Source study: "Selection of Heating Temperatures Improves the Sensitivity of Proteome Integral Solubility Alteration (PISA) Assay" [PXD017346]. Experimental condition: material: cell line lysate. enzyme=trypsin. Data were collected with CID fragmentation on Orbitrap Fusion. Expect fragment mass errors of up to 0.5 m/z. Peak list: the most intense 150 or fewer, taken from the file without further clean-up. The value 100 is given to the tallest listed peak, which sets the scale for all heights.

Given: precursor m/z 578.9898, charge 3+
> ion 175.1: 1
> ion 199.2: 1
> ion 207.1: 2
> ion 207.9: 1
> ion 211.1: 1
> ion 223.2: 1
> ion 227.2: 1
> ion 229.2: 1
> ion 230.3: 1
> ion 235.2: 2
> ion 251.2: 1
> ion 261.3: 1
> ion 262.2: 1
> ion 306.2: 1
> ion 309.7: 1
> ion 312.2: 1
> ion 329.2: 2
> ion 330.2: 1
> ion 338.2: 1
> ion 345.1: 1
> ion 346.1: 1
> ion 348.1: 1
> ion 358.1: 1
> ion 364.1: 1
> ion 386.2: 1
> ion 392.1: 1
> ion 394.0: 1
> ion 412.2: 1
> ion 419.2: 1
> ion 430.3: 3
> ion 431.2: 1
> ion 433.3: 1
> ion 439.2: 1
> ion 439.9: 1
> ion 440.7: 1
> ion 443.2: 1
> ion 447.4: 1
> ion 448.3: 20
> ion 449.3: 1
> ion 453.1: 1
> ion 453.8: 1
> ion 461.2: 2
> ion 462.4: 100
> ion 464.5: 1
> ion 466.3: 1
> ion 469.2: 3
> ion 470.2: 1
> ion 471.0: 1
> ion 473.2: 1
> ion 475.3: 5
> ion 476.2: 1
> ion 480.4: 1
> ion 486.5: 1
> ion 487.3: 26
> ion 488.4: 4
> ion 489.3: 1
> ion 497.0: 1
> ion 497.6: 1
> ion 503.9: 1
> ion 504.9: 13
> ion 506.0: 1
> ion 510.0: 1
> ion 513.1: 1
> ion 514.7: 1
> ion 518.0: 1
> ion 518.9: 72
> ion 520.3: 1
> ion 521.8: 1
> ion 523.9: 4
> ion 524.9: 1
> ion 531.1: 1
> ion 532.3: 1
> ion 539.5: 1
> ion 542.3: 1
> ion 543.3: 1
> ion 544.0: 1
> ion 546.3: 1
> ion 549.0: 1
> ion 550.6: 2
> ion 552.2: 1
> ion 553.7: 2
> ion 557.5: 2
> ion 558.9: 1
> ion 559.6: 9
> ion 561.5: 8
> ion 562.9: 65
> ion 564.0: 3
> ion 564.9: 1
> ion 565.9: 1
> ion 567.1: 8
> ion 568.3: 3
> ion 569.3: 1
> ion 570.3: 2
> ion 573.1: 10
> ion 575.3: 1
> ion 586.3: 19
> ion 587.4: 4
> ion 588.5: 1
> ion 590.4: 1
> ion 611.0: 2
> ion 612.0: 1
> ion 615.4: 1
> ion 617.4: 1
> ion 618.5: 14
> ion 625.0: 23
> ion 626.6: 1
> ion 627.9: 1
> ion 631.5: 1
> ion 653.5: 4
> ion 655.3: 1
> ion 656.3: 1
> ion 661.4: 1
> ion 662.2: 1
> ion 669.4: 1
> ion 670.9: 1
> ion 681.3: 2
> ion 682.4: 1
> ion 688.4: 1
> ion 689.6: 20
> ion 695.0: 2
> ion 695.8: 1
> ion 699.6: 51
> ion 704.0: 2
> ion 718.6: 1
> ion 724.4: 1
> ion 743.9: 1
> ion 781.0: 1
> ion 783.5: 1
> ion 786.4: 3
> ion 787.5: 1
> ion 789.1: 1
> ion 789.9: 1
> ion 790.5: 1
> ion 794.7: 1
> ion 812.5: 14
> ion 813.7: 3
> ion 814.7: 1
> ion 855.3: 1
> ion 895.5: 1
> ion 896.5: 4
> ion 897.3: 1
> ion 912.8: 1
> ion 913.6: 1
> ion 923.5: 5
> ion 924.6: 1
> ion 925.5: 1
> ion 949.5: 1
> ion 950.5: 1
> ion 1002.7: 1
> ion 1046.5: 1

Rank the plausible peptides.
(tmt)-QMEAPHIIVGTPGR
Probability: 99%

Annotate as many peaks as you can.
329.2 = y3 | 430.3 = y4 | 431.2 = y4 isotope | 462.4 = b6^2 | 469.2 = y5-H2O | 470.2 = y5-H2O isotope | 475.3 = y9^2 | 487.3 = y5 | 488.4 = y5 isotope | 518.9 = b7^2 | 523.9 = y10^2 | 559.6 = y11^2 | 573.1 = precursor-H2O^3 | 586.3 = y6 | 587.4 = y6 isotope | 625.0 = b9^2 | 653.5 = b10^2 | 689.6 = y13^2 | 695.0 = b11-H2O^2 | 699.6 = y7 | 786.4 = b5 | 787.5 = b5 isotope | 812.5 = y8 | 813.7 = y8 isotope | 923.5 = b6 | 924.6 = b6 isotope

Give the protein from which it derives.
Eukaryotic initiation factor 4A-I (EIF4A1, P60842), residues 148 to 161.

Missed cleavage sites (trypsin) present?
There are none.

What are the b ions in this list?
b5, b6, b7, b9 and b10.

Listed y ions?
y3, y4, y5, y6, y7, y8, y9, y10, y11 and y13.